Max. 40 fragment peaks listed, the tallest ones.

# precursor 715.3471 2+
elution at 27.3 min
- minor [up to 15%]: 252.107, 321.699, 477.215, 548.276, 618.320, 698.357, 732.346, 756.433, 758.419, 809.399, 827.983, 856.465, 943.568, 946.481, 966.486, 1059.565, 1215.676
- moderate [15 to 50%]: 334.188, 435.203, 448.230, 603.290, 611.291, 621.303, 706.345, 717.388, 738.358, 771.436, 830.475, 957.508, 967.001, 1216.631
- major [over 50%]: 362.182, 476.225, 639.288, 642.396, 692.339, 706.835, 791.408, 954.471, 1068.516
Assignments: {"692.339": "y6", "1068.516": "y9", "791.408": "y7", "362.182": "b3", "706.835": "parent-NH3++", "954.471": "y8", "476.225": "b4", "639.288": "b5", "603.290": "y10++", "621.303": "y5", "738.358": "b6", "334.188": "a3", "611.291": "a5", "706.345": "parent-H2O++", "448.230": "a4", "435.203": "y3", "809.399": "b7", "252.107": "internal HN"}
Peptide: [-17.0265]-QLHNYVASVMER
P(correct): 0.99
Chemical formula: C62H96N18O19S; Mass error: -1.6 ppm; Backbone bonds with an ion: 7 of 11; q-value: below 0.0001; Source protein: Non-ribosomal peptide synthase (MXAN_4598, Q1D3K7); Species: Myxococcus xanthus; Observed mass: 1428.680 Da; Residues the ladder does not order: Q1-L2, S8-V9, M10-R12

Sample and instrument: Sample source (organism): Myxococcus xanthus DK 1622. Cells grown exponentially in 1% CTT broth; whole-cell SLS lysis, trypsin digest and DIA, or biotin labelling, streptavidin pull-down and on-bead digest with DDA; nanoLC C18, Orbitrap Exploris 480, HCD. The sample: strain: DK1622 background; material: cells. Protease: trypsin. Fragmentation: HCD; instrument: Orbitrap Exploris 480.